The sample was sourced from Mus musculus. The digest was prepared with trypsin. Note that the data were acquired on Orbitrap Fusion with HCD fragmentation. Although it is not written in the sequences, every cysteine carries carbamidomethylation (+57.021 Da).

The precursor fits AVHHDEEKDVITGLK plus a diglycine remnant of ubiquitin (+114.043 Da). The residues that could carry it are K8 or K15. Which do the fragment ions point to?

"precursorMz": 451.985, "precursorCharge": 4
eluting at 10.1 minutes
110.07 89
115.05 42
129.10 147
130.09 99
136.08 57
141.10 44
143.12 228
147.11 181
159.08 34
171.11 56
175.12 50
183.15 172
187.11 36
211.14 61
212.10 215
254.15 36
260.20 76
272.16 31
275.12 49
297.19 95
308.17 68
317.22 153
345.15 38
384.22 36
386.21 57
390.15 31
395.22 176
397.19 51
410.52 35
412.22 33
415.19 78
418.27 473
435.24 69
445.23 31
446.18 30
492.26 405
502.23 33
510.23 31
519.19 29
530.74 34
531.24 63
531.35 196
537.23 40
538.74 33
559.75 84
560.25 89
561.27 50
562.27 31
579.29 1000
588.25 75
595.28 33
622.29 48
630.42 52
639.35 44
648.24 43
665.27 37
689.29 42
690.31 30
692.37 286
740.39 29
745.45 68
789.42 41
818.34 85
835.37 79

Compatible with y1 at 147.11, y4 at 418.27 and y5 at 531.35: K8. Not compatible: K15. The location is K8: AVHHDEEK[GG]DVITGLK.

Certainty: near certain
Fragment annotation: 110.07 -> imm(H), 129.10 -> y1-H2O, 130.09 -> y1-NH3, 143.12 -> a2, 147.11 -> y1, 171.11 -> b2, 254.15 -> internal-ITG-H2O, 260.20 -> y2, 272.16 -> internal-ITG, 308.17 -> b3, 317.22 -> y3, 345.15 -> b6++, 390.15 -> internal-HHD, 418.27 -> y4, 445.23 -> b4, 519.19 -> internal-HHDE, 530.74 -> b8++, 531.35 -> y5, 560.25 -> b5, 588.25 -> b9++, 630.42 -> y6, 689.29 -> b6, 745.45 -> y7, 818.34 -> b7